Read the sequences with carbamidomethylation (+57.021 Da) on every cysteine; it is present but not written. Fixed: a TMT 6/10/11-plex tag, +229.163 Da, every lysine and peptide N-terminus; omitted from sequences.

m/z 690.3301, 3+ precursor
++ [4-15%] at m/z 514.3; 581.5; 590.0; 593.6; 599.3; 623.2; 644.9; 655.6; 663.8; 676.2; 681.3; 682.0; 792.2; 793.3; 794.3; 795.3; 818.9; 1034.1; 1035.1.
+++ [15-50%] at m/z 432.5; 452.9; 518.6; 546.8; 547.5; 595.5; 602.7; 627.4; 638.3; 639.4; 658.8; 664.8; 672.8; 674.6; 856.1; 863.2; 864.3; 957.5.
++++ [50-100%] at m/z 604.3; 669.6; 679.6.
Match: FHIYNMGNPGFEEER - 99%
Modified residues: only the fixed ones | Molecular formula: C90[13C]4H134N23[15N]O27S | Monoisotopic mass: 2067.9676 Da | Precursor mass error: +0.4 ppm | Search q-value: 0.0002 | Protein: G protein-coupled receptor kinase 5 (GRK5, P34947) | Protein positions: 273-287 | Measured neutral mass: 2067.968 Da | Order not fixed by the main ion series: F1-H2, Y4-N5, P9-G10, F11-E12, E13-R15
Identified fragments:
y7	863.2
y7(2+)	432.5
b2	514.3
b3	627.4
b5(2+)	452.9
b6(2+)	518.6
b7(2+)	546.8
b8(2+)	604.3
b10(2+)	681.3
b12(2+)	818.9
a3	599.3
y7+i	864.3

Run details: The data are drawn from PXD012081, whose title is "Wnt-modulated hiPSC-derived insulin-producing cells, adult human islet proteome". The sample derives from Homo sapiens. Recorded for this sample: run type: fraction series; material: hiPSC-derived pancreatic endocrine cells and adult pancreatic islets (mixed in TMT pool); extract: basic pH reversed-phase peptide fraction. The digesting enzyme was trypsin. Measured on Orbitrap Fusion (CID). The fragment scans are low resolution (about ±0.5 m/z).